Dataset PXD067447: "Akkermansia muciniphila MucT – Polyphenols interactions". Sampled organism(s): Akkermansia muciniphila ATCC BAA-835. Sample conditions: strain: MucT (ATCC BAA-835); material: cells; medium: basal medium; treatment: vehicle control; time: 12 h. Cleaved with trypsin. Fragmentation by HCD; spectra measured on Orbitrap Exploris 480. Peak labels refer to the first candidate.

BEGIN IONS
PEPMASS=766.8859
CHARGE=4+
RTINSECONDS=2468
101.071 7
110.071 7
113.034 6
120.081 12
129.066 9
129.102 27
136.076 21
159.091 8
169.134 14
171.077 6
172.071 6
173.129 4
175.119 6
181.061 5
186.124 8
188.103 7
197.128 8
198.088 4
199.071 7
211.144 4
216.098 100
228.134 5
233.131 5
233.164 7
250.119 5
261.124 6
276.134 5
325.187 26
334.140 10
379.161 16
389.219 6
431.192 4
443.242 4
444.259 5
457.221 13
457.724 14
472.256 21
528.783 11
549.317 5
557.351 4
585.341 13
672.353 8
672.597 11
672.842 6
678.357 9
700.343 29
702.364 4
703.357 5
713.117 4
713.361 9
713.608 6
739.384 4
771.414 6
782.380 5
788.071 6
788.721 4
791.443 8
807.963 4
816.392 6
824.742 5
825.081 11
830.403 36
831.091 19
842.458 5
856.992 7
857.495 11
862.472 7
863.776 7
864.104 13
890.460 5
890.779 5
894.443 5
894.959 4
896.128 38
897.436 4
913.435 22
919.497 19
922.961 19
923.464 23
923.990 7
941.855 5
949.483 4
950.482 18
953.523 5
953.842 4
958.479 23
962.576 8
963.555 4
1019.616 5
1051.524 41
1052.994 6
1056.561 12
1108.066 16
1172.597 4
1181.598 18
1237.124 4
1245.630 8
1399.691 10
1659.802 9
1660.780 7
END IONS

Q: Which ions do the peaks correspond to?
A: 101.071 = Imm-Q; 110.071 = Imm-H; 120.081 = Imm-F; 129.066 = internal-AG; 136.076 = Imm-Y; 159.091 = Imm-W; 169.134 = internal-PV-CO; 175.119 = y1; 186.124 = internal-GK; 188.103 = a2; 197.128 = internal-PV; 198.088 = b2-H2O; 199.071 = b2-NH3; 216.098 = b2; 228.134 = internal-VQ; 233.131 = internal-YP-CO; 261.124 = internal-YP; 276.134 = internal-QF; 325.187 = internal-PVQ; 379.161 = b3; 389.219 = internal-QFI; 443.242 = internal-WAGK; 472.256 = internal-PVQF; 528.783 = y9²⁺; 549.317 = y4; 585.341 = internal-PVQFI; 678.357 = y5; 700.343 = y12²⁺; 713.117 = y24⁴⁺; 788.071 = y20³⁺; 791.443 = y6; 830.403 = y14²⁺; 862.472 = y7; 863.776 = y22³⁺; 864.104 = y22³⁺ M+1; 894.443 = y15²⁺; 896.128 = y23³⁺; 919.497 = y8; 922.961 = y16²⁺; 923.464 = y16²⁺ M+1; 949.483 = y17-H2O²⁺; 950.482 = y24³⁺; 958.479 = y17²⁺; 1051.524 = y18²⁺; 1056.561 = y9; 1108.066 = y19²⁺; 1172.597 = y20-H2O²⁺; 1181.598 = y20²⁺; 1237.124 = y21-NH3²⁺; 1245.630 = y21²⁺; 1399.691 = y12; 1659.802 = y14

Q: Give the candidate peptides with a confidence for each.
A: {"TNYPVQFIWAGKPYPMDHGAIEIFNR": "99%"}